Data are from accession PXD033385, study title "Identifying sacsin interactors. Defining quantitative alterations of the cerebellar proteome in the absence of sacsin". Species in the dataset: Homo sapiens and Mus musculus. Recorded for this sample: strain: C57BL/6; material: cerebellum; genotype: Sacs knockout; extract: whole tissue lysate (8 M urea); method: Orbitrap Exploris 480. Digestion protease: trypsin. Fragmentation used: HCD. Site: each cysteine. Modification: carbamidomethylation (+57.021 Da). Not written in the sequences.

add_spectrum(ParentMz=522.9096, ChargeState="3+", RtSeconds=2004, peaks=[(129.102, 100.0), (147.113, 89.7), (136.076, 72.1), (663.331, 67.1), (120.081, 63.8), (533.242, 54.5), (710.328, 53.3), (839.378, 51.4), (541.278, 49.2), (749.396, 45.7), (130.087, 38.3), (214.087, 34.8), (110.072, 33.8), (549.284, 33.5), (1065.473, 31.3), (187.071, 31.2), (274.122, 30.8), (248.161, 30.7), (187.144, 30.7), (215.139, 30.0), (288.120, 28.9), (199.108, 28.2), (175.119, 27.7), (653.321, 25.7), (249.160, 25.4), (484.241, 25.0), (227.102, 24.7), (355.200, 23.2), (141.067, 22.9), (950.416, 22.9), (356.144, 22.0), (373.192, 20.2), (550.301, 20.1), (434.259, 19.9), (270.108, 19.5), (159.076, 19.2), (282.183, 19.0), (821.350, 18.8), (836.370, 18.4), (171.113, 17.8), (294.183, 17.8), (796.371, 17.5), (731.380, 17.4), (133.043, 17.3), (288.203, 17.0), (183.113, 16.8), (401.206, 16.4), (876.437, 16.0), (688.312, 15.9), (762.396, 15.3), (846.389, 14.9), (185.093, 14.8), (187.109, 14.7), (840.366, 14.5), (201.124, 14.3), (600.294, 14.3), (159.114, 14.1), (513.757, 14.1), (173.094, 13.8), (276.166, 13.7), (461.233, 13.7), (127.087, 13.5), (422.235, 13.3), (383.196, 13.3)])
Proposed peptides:
#1 ADTLTPEECQQFK (99%)
Theoretical neutral mass: 1565.7032 Da
Matched intensity: 43%
Bond coverage: 10 of 12
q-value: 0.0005
Order not shown by the fragments: A1-D2, P6-E7
Fragment assignments: 147.113 -> y1; 294.183 -> y2; 422.235 -> y3; 550.301 -> y4; 710.328 -> y5; 839.378 -> y6; 1065.473 -> y8; 533.242 -> y8++; 187.071 -> b2; 288.120 -> b3; 401.206 -> b4; 129.102 -> y1-H2O; 130.087 -> y1-NH3; 821.350 -> y6-H2O; 950.416 -> y7-H2O; 270.108 -> b3-H2O; 383.196 -> b4-H2O; 484.241 -> b5-H2O; 159.076 -> a2; 356.144 -> int. PEE; 120.081 -> imm F; 133.043 -> imm C(cam)